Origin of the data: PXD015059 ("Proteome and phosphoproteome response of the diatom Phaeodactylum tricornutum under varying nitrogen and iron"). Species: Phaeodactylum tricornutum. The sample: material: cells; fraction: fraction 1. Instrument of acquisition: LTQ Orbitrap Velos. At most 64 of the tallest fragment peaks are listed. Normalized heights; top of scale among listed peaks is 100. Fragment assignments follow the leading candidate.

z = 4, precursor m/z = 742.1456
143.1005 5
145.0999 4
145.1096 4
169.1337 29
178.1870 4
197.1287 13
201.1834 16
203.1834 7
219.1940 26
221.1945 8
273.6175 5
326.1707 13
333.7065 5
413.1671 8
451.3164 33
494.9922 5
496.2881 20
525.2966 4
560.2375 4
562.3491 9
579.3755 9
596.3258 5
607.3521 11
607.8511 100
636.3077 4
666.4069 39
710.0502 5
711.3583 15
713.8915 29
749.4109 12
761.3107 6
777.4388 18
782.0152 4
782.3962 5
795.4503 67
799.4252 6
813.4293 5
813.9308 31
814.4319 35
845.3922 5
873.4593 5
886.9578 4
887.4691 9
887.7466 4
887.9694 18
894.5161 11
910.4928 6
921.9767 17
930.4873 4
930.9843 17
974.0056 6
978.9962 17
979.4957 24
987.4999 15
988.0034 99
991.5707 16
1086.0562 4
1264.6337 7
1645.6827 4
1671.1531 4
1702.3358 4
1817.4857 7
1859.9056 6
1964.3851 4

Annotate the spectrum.
451.3164 is y1+ +K(+304.21), 579.3755 is y2+ +Q, 666.4069 is y3+ +S, 333.7065 is y3++, 795.4503 is y4+ +E, 894.5161 is y5+ +V, 991.5707 is y6+ +P, 496.2881 is y6++, 814.4319 is y17+++, 525.2966 is b2+ +(+304.21)-GY, 711.3583 is b4+ +AD, 782.3962 is b5+ +A, 607.8511 is b6++ +K(+304.21), 713.8915 is b8++ +PD, 749.4109 is b9++ +A, 813.9308 is b10++ +E, 887.4691 is b11++ +F, 930.9843 is b12++ +S, 988.0034 is b13++ +N, 1086.0562 is b15++ +PV, 562.3491 is y2-NH3+, 777.4388 is y4-H2O+, 921.9767 is b12-H2O++, 978.9962 is b13-H2O++, 979.4957 is b13-NH3++, 169.1337 is internal PV-CO, 197.1287 is internal PV, 326.1707 is internal PVE, 413.1671 is internal PDAE, 560.2375 is internal PDAEF, 887.9694 is b11++ M+1

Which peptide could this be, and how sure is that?
(+304.21)-GYADAK(+304.21)PDAEFSNPVESQK(+304.21)
Confidence: 0.99

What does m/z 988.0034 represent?
m/z 988.0034 is identified as b13++, representing the first 13 residues (GYADAKPDAEFSN), charge 2+.

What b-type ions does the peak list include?
b2, b4, b5, b6, b8, b9, b10, b11, b12, b13 and b15.

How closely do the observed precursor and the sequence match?
theoretical_mz=742.1472; error=-2.2 ppm.

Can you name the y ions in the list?
y1, y2, y3, y4, y5, y6 and y17.